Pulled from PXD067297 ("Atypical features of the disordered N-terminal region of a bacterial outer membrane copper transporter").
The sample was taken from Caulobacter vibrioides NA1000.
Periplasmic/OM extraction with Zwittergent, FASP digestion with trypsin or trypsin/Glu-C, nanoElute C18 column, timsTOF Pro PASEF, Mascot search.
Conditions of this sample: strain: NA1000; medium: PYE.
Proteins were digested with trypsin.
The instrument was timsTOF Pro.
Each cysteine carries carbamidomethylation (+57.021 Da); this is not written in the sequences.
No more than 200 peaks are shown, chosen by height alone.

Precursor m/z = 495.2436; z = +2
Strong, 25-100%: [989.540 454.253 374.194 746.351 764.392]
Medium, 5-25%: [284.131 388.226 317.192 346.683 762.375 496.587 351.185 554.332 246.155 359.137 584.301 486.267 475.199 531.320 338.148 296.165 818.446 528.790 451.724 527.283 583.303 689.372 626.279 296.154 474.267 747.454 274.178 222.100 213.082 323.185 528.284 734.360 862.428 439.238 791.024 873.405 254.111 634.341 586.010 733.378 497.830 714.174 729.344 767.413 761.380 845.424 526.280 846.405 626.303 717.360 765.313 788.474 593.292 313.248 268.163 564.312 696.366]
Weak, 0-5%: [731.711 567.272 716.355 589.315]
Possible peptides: {"SGVYEHAAR": "very high, 99%"}
PTMs: none
Elemental formula: C42H64N14O14
Theoretical neutral mass: 988.4726 Da
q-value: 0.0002
Taxon: Caulobacter vibrioides
Observed mass: 988.473 Da
Residues whose order the peaks leave open: A8-R9
Ion assignments: {"246.155": "y2", "317.192": "y3", "454.253": "y4", "583.303": "y5", "746.351": "y6", "845.424": "y7", "451.724": "y8++", "729.344": "y6-NH3"}